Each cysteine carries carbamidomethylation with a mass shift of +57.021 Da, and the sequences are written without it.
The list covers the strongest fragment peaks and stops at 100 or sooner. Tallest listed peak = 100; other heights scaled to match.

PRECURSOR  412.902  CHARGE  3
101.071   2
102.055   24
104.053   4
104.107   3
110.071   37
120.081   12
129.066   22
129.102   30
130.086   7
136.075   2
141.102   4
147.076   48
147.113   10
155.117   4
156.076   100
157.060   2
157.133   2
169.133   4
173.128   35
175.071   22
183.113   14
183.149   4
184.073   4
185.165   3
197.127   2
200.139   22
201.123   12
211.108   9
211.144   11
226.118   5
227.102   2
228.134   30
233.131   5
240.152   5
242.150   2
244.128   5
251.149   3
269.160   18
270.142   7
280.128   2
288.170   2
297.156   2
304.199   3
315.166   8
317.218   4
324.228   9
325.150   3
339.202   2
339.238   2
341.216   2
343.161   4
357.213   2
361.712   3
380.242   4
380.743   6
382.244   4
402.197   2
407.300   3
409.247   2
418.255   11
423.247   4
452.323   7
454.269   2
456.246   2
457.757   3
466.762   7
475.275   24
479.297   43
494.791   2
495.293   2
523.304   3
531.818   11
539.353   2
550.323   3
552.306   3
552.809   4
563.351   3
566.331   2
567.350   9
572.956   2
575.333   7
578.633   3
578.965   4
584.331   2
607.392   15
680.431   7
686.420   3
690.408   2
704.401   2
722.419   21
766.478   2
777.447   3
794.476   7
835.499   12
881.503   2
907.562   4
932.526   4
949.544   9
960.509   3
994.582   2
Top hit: SSLNLDKPLLH, 99%
Mods: none | Molecular formula: C55H93N15O17 | Explained intensity: 69% | From protein: Disks large-associated protein 2 (DLGAP2, Q9P1A6) | Protein's organism: Homo sapiens | Termini: one end was not made by the enzyme | Order not fixed by the main ion series: none
Peak assignments: 110.071 Imm-H, 147.076 a2, 156.076 y1, 157.060 b2-18, 173.128 internal-SL-28, 175.071 b2, 183.113 internal-SL-18, 183.149 internal-PL-28, 200.139 internal-LN-28, 201.123 internal-SL, 211.144 internal-PL, 228.134 internal-LN, 240.152 y4^2, 244.128 internal-DK, 251.149 y2-18, 269.160 y2, 270.142 b3-18, 297.156 internal-SLN-18, 304.199 y5^2, 315.166 internal-SLN, 324.228 internal-PLL, 339.238 internal-KPL, 341.216 internal-LNL, 343.161 internal-NLD, 357.213 internal-LDK, 361.712 y6^2, 382.244 y3, 402.197 b4, 409.247 y7-18^2, 418.255 y7^2, 452.323 internal-KPLL, 456.246 internal-LNLD, 466.762 y8-17^2, 475.275 y8^2, 479.297 y4, 523.304 y9-17^2, 531.818 y9^2, 566.331 y10-18^2, 575.333 y10^2, 607.392 y5, 704.401 y6-18, 722.419 y6, 835.499 y7, 932.526 y8-17, 949.544 y8

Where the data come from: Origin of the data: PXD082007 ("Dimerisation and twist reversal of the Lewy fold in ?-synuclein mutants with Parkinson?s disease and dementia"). The sample derives from Homo sapiens. Sample conditions: material: brain; extract: sarkosyl-insoluble fraction; method: label-free LC-MS/MS, Q Exactive Plus. Enzyme used for proteolysis: trypsin. Note that fragmentation was by HCD.